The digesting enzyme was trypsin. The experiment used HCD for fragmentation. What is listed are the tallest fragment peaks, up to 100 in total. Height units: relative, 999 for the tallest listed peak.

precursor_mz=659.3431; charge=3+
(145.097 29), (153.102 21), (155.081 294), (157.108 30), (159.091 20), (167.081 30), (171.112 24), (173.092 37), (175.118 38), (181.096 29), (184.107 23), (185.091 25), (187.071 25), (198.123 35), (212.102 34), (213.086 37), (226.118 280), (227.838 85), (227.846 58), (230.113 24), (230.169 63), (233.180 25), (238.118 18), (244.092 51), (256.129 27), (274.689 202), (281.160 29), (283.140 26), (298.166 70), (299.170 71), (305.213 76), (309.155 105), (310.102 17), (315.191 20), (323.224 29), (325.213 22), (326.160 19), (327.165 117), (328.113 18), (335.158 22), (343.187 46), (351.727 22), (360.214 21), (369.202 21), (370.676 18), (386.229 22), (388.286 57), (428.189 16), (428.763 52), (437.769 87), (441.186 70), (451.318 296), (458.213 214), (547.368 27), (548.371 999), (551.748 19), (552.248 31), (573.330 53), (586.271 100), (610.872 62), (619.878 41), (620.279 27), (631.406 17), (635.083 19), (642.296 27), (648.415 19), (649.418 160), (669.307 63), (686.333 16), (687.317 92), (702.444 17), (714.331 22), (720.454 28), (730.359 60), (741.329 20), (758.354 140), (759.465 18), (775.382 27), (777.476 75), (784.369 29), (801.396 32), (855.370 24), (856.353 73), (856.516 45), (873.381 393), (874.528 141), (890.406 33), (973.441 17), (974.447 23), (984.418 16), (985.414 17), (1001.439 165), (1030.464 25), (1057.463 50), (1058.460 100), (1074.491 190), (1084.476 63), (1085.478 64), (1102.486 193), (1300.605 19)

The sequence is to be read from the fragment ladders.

Neutral precursor mass: 1975.007 Da, from m/z 659.3431 at charge 3+.

Beginning at water plus a proton (19.018), read the y ions from the C-terminus:
y1 451.318: +432.300 = K(+304.21)
y2 548.371: +97.053 = P
y3 649.418: +101.047 = T
y4 720.454: +71.036 = A
y5 777.476: +57.022 = G
y6 874.528: +97.052 = P
From the last y ion up to MH+: 1101.49 = a stretch of undetermined residues

Here is the b series, read from the N-terminus and starting from a proton (1.007):
b2 343.187: +342.180 = a gap consistent with R + W
b3 458.213: +115.026 = D
b4 586.271: +128.058 = Q
b5 687.317: +101.046 = T
b6 758.354: +71.037 = A
b7 873.381: +115.027 = D
b8 1001.439: +128.058 = Q
b9 1102.486: +101.047 = T

The steps fix [gap 342.180]DQTADQTPGATPK[+304.2071], where a mass stands for residues that they leave open.

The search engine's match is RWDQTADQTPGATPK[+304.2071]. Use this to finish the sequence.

RW accounts for the 342.180 gap (calc. 342.180).
Its calculated mass is 1975.008 Da, and the precursor gives 1975.007.

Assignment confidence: firm, 99%
Fragment annotation:
internal-TA-CO 145.097
internal-PG 155.081
immonium W 159.091
internal-TA 173.092
internal-AD 187.071
internal-QT-H2O 212.102
internal-PGA 226.118
internal-QT 230.113
internal-TPG-H2O 238.118
internal-DQ 244.092
internal-TPG 256.129
y2(2+) 274.689
tag ion 305.213
internal-QTP-H2O 309.155
a2 315.191
y3(2+) 325.213
b2-NH3 326.160
internal-QTP 327.165
b5-H2O(2+) 335.158
b2 343.187
y4-H2O(2+) 351.727
b6-H2O(2+) 370.676
b7-H2O(2+) 428.189
y6-H2O(2+) 428.763
y6(2+) 437.769
b3-NH3 441.186
y1 451.318
b3 458.213
y2 548.371
b9(2+) 551.748
b4 586.271
y3-H2O 631.406
y3 649.418
b5-H2O 669.307
b5 687.317
y4-H2O 702.444
y4 720.454
a6 730.359
b6-NH3 741.329
b6 758.354
y5-H2O 759.465
y5 777.476
b7-H2O 855.370
b7-NH3 856.353
y6-H2O 856.516
b7 873.381
y6 874.528
a8 973.441
b8-NH3 984.418
b8-NH3+i 985.414
b8 1001.439
a9 1074.491
b9-H2O 1084.476
b9-H2O+i 1085.478
b9 1102.486